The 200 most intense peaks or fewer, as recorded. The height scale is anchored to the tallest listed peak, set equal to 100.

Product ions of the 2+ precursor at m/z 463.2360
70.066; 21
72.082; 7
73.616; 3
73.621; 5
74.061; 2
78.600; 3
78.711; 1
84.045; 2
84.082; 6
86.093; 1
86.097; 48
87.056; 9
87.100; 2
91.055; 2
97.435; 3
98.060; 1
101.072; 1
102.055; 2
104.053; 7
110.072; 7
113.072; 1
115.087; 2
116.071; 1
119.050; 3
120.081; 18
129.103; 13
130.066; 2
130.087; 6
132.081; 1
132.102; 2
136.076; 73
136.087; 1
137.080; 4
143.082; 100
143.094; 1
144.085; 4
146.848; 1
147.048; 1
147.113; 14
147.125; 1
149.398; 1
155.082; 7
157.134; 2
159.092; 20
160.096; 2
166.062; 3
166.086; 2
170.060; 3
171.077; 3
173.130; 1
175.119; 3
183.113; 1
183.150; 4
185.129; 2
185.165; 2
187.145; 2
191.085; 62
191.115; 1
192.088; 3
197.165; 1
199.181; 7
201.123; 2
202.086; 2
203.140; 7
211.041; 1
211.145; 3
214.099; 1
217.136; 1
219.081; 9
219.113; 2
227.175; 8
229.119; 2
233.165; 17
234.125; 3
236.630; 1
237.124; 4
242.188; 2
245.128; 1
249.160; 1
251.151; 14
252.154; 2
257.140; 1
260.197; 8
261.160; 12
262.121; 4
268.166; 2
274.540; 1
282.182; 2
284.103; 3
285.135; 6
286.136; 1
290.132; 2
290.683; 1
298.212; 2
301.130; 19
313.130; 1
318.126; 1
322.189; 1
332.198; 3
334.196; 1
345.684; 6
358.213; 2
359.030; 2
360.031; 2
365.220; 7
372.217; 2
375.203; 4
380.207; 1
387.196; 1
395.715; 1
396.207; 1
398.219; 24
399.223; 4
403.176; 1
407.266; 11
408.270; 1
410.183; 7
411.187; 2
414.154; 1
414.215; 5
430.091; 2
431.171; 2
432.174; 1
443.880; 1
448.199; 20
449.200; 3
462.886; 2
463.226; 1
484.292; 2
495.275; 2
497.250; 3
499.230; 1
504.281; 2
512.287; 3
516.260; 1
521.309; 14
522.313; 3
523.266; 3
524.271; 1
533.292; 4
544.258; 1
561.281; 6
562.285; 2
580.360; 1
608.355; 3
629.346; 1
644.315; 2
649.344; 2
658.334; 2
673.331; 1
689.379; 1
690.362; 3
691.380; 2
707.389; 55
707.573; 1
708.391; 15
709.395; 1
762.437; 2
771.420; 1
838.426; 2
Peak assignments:
147.113	y(1)
260.197	y(2)
407.266	y(3)
521.309	y(4)
261.160	y(4)²⁺
707.389	y(5)
838.426	y(6)
219.081	b(2)
129.103	y(1)-H2O
130.087	y(1)-NH3
242.188	y(2)-H2O
504.281	y(4)-NH3
690.362	y(5)-NH3
345.684	y(5)-NH3²⁺
191.085	a(2)
375.203	internal-NFL
432.174	internal-MWN
448.199	internal-WNF
561.281	internal-WNFL
84.082	imm K-NH3
86.097	imm L/I
87.056	imm N
104.053	imm M
120.081	imm F
159.092	imm W
87.100	imm L/I 13C
160.096	imm W 13C
192.088	a(2) 13C
408.270	y(3) 13C
449.200	internal-WNF 13C
522.313	y(4) 13C
562.285	internal-WNFL 13C
708.391	y(5) 13C
709.395	y(5) 13C2
Best candidate: SMWNFLK
Est. probability: 99%
Modified residues: none; Formula: C44H64N10O10S; Mass error: +5.1 ppm; Share of listed intensity explained: 42%; Bonds covered: 6 of 6; Protein: Peroxisomal biogenesis factor 3 (Pex3, Q9QXY9)

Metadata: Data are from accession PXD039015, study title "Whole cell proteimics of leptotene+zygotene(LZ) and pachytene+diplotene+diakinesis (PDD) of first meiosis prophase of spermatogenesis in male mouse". The analysed material came from Mus musculus. Proteins were proteolysed with trypsin. Precursors were fragmented using HCD; instrument: Q Exactive Plus.